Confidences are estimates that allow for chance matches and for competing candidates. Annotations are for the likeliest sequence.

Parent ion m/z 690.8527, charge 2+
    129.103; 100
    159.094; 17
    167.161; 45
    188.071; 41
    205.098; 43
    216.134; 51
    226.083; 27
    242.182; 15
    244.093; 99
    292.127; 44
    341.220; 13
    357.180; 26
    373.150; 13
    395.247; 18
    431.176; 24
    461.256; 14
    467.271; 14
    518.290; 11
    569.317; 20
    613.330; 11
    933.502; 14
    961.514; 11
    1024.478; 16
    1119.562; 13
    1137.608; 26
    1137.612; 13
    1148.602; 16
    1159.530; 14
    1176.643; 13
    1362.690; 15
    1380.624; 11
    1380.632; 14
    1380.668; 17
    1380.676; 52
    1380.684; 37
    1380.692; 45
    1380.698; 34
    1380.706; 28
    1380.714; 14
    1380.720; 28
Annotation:
ion	m/z
b2	244.093
precursor	1380.692
y2	292.127
y1	205.098
b2-18	226.083
b3	357.180
y9	1137.608
y9(2+)	569.317
imm(W)	159.094
b5	613.330
Proposed peptides:
1) NELKQNFSKSW - firm, 99%
PTMs: none
Calculated mass: 1379.6834 Da
Cleavages seen: 5 of 10
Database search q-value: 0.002
Order not shown by the fragments: N1-E2, K4-Q5, N6-K9

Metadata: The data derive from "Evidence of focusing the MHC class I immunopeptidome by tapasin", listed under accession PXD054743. Organism of origin: Homo sapiens. Digestion: none; peptides measured without protease treatment. Note that the instrument was TripleTOF 5600.